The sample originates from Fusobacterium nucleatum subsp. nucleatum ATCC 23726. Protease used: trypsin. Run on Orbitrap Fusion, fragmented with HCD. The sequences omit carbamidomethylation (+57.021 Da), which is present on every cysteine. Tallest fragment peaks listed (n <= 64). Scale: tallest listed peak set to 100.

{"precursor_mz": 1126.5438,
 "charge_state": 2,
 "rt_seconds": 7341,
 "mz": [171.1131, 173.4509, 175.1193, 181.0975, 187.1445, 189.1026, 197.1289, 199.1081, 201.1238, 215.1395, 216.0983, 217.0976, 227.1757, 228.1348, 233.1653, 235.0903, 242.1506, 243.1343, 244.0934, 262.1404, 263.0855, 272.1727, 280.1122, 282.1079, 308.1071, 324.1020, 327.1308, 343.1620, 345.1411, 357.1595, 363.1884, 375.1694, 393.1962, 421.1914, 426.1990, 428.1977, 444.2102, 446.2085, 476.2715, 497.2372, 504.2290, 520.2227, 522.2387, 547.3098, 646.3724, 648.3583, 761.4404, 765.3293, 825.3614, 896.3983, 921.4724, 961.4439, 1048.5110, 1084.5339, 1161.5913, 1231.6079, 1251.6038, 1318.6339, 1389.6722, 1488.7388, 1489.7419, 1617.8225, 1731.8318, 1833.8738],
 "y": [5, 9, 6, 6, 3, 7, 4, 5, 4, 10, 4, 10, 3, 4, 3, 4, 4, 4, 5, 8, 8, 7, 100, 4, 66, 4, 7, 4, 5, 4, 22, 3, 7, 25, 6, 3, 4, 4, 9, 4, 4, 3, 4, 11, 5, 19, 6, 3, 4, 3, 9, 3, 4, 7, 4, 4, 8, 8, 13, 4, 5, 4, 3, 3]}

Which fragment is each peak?
262.1404,y2 +DK
363.1884,y3 +T
476.2715,y4 +I
547.3098,y5 +A
648.3583,y6 +T
761.4404,y7 +I
921.4724,y8 +C
1084.5339,y9 +Y
1231.6079,y10 +F
1318.6339,y11 +S
1389.6722,y12 +A
1488.7388,y13 +V
308.1071,b2 +CF
421.1914,b3 +I
522.2387,b4 +T
504.2290,b4-H2O
280.1122,a2
393.1962,a3
171.1131,int AV
187.1445,int IT-CO
197.1289,int IT-H2O
215.1395,int IT
216.0983,int TN
228.1348,int GAV
242.1506,int AVA
324.1020,int YC
357.1595,int CIT-H2O
375.1694,int CIT
446.2085,int CITA
1489.7419,y13 isotope

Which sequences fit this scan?
CFITNGAVASFYCITAITDK (prob. 99%)

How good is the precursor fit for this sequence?
theoretical_mz=1126.5399; error=+3.4 ppm.

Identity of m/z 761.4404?
At m/z 761.4404 the ion is y7, which denotes the last 7 residues (ITAITDK), charge 1+.